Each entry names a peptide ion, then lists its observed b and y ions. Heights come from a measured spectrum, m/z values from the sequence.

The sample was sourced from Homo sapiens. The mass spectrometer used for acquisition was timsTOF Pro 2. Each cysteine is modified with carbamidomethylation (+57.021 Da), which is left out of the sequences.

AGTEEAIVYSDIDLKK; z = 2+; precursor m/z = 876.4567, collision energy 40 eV
[275.2078:82][y2]  [488.1987:41][b5]  [559.2358:87][b6]  [616.4028:47][y5]  [672.3199:63][b7]  [731.4298:28][y6]  [771.3883:100][b8]  [818.4618:55][y7]
[934.4517:47][b9]  [981.5251:74][y8]  [1021.4836:32][b10]  [1080.5935:90][y9]  [1136.5106:61][b11]  [1193.6776:35][y10]  [1264.7147:76][y11]  [1364.6216:35][b13]
[1393.7573:14][y12]  [1477.7057:76][b14]

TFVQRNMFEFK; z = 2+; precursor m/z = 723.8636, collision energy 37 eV
[249.1234:100][b2]  [294.1812:73][y2]  [423.2238:78][y3]  [570.2922:59][y4]  [632.3515:72][b5]  [815.3756:81][y6]  [877.4349:67][b7]  [971.4767:56][y7]
[1024.5033:31][b8]  [1153.5459:53][b9]

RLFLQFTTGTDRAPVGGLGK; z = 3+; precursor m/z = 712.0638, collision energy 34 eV
[417.2609:55][b3]  [431.2613:69][y5]  [485.2774:80][y10^2]  [530.3297:60][y6]  [614.8359:64][y13^2]  [627.3824:99][y7]  [658.4035:59][b5]  [665.3597:75][y14^2]
[698.4196:30][y8]  [754.4044:96][b13^2]  [805.4719:69][b6]  [852.4650:77][b15^2]  [880.9758:23][b16^2]  [906.5196:65][b7]  [909.4865:44][b17^2]  [932.9995:100][y18^2]
[966.0285:41][b18^2]  [969.5476:56][y10]  [994.5392:86][b19^2]  [1070.5953:42][y11]  [1127.6167:53][y12]  [1280.6633:54][b11]

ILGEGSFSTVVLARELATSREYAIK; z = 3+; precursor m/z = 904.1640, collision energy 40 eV
[284.1969:39][b3]  [413.2395:48][b4]  [494.2973:52][y4]  [810.9570:67][y14^2]  [866.4730:75][y7]  [923.0095:53][b18^2]  [960.5493:56][y17^2]  [967.5208:43][y8]
[1004.0653:69][y18^2]  [1044.5760:45][b20^2]  [1077.5995:61][y19^2]  [1090.5779:6][b11]  [1121.1155:100][y20^2]  [1149.6262:79][y21^2]  [1151.6418:66][y10]  [1214.1476:44][y22^2]
[1242.6583:84][y23^2]  [1282.6896:40][b24^2]  [1299.2003:6][y24^2]